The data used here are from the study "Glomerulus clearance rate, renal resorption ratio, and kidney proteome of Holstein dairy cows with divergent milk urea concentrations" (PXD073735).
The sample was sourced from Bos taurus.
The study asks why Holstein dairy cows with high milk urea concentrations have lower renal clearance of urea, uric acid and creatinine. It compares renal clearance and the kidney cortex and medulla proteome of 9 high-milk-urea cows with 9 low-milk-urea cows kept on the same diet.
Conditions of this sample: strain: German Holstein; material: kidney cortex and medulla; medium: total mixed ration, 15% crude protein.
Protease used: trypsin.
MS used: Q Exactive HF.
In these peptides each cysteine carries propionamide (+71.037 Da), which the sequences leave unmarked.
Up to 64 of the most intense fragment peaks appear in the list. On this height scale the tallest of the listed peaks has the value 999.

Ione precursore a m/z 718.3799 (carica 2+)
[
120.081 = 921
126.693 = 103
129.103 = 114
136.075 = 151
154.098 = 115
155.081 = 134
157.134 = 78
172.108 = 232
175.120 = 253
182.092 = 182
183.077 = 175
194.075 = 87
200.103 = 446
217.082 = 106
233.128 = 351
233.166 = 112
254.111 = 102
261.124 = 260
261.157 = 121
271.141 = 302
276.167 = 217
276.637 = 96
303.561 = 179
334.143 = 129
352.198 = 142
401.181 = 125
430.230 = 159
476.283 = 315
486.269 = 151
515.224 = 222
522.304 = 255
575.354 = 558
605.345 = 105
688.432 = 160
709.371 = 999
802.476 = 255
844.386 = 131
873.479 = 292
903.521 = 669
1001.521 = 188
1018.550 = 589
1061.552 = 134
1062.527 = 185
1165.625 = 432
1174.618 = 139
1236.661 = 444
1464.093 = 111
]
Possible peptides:
- QAAFDTNIVTVTR, high
Molecular formula: C62H102N18O21; Precursor mass error: -1.0 ppm; Share of listed intensity explained: 70%; Backbone bonds with an ion: 10 of 12; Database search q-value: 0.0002
Peak assignments: precursor-H2O^2 (709.37), imm. F (120.08), y8 (903.52), y9 (1018.55), y5 (575.35), b2 (200.10), y11 (1236.66), y10 (1165.63), y4 (476.28), b3 (271.14), y7 (802.48), y1 (175.12), a2 (172.11), b5-H2O (515.22), y2 (276.17), y9-NH3 (1001.52), b2-H2O (182.09), b2-NH3 (183.08), y6 (688.43), b8-NH3 (844.39), internal-AFD (334.14), b4-NH3 (401.18), internal-DT (217.08), b3-NH3 (254.11)